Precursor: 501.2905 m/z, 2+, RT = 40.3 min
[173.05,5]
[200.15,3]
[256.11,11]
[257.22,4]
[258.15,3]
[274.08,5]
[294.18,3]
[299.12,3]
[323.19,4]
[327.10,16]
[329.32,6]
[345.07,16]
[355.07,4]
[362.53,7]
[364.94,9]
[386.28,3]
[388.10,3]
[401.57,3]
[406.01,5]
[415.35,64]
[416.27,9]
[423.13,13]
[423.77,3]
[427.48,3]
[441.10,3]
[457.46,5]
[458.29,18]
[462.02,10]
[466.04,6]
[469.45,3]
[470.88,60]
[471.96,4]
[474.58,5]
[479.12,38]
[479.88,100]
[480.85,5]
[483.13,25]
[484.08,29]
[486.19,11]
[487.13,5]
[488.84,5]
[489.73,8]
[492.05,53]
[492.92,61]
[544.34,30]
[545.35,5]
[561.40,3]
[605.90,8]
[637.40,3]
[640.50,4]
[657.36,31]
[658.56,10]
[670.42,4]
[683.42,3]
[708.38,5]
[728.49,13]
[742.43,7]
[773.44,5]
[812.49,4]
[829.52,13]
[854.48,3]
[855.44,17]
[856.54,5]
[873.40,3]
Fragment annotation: y3 = 416.27, y4 = 544.34, y5 = 657.36, y6 = 728.49, y6^2+ = 364.94, y7 = 829.52, y7^2+ = 415.35, b1 = 173.05, b2 = 274.08, b3 = 345.07, b4 = 458.29, b6 = 742.43, b7 = 855.44, y7-17 = 812.49, b2-18 = 256.11, b3-18 = 327.10, precursor-18^2+ = 492.05, y4 iso1 = 545.35, b7 iso1 = 856.54
Candidate sequences: {"(carb)-ETAIQRLK": "good, 85%", "something else": "speculative, 15%"}
Modifications: carbamylation on the N-terminus
Elemental formula: C42H76N14O14
Precursor mass error: -0.1 ppm
Bonds covered: 7 of 7
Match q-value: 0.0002
Neutral mass: 1000.566 Da
Order not shown by the fragments: none

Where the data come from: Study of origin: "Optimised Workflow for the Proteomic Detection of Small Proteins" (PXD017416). Taxon: Bacillus subtilis subsp. subtilis str. 168. Protein digestion was performed with trypsin. Fragmentation | CID. Low-resolution MS/MS; allow 0.5 m/z on fragment masses.